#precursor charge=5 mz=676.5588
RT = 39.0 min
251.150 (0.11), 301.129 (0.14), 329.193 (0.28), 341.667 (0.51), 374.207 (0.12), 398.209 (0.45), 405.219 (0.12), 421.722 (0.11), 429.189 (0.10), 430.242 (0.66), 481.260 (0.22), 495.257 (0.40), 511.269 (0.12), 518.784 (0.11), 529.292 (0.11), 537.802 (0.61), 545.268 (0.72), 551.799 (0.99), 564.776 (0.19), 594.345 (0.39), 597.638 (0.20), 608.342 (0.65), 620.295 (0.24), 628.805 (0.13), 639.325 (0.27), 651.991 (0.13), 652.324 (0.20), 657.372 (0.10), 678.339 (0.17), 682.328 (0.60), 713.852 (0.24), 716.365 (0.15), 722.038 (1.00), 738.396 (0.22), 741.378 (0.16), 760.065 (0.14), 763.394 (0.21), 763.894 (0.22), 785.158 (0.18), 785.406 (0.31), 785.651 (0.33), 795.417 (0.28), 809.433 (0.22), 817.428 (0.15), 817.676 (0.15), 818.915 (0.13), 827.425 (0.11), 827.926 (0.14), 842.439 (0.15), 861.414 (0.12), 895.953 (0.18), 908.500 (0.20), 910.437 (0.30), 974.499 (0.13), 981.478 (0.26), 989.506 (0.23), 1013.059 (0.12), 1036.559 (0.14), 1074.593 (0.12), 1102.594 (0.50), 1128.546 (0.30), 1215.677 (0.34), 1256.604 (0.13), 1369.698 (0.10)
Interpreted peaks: y3 +PGR at 329.193; y4 +T at 430.242; y5 +D at 545.268; y6 +H at 682.328; y6^2 at 341.667; y7 +L at 795.417; y7^2 at 398.209; y8 +D at 910.437; y9 +A at 981.478; y10 +F at 1128.546; y10^2 at 564.776; y11 +Q at 1256.604; y11^2 at 628.805; y12^2 +V at 678.339; y13^2 +A at 713.852; y14^2 +V at 763.394; y15^2 +Q at 827.425; y16^2 +H at 895.953; y16^3 at 597.638; y17^3 +Y at 651.991; y19^3 +PI at 722.038; b6 at 842.439; b6^2 at 421.722; b7 +F at 989.506; b7^2 at 495.257; b8 +L at 1102.594; b8^2 at 551.799; b9 +I at 1215.677; b9^2 at 608.342; y11-NH3^2 at 620.295; y15-NH3^2 at 818.915; a8 at 1074.593; int LH at 251.150; int YH at 301.129; int PIY at 374.207; int YHQ at 429.189; int PIYH at 511.269; int PIYHQ at 639.325; int PIYHQV at 738.396; y17^3 iso1 at 652.324; y14^2 iso1 at 763.894; y15^2 iso1 at 827.926
Best hit: (cam)-LKEREEFLIPIYHQVAVQFADLHDTPGR
Confidence: 60%
Alternative assignments: another sequence or form [40%]

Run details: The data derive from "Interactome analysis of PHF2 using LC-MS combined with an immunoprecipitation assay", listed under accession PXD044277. In terms of species, the sample is from Homo sapiens. Experimental condition: strain: HepG2; material: cells; genotype: overexpression of Flag/SBP-tagged PHF2; extract: streptavidin affinity pull-down; treatment: bait: Flag/SBP-PHF2. The protein sample was treated with trypsin for digestion. MS2 spectra: HCD, acquired on Q Exactive.